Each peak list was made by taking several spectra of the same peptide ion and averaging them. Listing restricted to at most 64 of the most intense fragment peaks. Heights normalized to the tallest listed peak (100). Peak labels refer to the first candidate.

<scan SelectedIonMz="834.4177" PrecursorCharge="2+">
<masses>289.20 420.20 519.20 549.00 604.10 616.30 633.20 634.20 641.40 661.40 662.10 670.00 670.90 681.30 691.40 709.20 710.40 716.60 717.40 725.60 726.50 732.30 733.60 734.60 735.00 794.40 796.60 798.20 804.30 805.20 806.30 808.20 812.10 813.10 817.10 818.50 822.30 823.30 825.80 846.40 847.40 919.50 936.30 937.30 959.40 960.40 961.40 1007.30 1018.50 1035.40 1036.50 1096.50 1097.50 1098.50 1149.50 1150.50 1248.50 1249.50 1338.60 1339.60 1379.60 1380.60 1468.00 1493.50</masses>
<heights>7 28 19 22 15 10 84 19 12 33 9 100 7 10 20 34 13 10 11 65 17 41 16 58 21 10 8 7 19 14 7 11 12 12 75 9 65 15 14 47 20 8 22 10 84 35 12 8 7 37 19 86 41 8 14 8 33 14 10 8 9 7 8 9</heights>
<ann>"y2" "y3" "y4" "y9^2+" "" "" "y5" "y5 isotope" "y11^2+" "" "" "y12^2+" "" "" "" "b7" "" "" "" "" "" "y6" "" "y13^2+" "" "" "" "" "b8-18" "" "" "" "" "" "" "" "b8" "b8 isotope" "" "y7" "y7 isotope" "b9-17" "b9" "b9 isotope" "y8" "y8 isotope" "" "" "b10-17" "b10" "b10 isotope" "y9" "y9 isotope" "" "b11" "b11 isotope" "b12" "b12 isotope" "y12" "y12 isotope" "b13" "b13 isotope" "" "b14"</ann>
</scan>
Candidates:
1. SIEGGQHLNVNVMNR - confident, 99%
Elemental formula: C68H114N24O23S
Calculated monoisotopic mass: 1666.8209 Da
Bond coverage: 12 of 14
From protein: Formate acetyltransferase 1 (pflB, P09373)
Organism: Escherichia coli
Residues whose order the peaks leave open: S1-I2, G5-Q6

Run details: Derived from Escherichia coli. Fragmentation method: CID. Fragment m/z values are accurate only to about 0.5.